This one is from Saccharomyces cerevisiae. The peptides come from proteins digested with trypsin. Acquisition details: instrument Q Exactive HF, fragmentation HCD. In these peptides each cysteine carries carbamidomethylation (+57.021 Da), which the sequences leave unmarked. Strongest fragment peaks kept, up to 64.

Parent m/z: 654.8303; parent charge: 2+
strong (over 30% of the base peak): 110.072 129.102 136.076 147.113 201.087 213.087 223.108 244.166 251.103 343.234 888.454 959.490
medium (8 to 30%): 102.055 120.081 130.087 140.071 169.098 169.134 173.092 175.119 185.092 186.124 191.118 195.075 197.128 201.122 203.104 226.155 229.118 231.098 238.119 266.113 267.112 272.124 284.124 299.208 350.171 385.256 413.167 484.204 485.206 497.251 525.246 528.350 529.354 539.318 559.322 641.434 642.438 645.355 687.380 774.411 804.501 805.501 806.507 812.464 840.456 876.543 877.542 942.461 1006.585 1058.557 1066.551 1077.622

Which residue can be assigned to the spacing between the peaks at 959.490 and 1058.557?
Peak-to-peak difference 99.067; matches valine (V), residue mass 99.068.

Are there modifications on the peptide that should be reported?
Nope.

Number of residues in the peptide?
12 residues long.

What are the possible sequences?
SYVANSQSSPLR
Conf.: 0.99

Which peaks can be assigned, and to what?
223.108 -> a2, 251.103 -> b2, 959.490 -> y9, 888.454 -> y8, 136.076 -> imm(Y), 1058.557 -> y10, 774.411 -> y7, 350.171 -> b3, 272.124 -> SSP internal, 559.322 -> y5, 175.119 -> y1, 385.256 -> y3, 687.380 -> y6, 942.461 -> y9-17

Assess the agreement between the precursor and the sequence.
m/z calculated: 654.8308. Resulting error: -0.7 ppm.

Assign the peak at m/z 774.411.
Peak at m/z 774.411, assigned y7: the last 7 residues (SQSSPLR), charge 1+.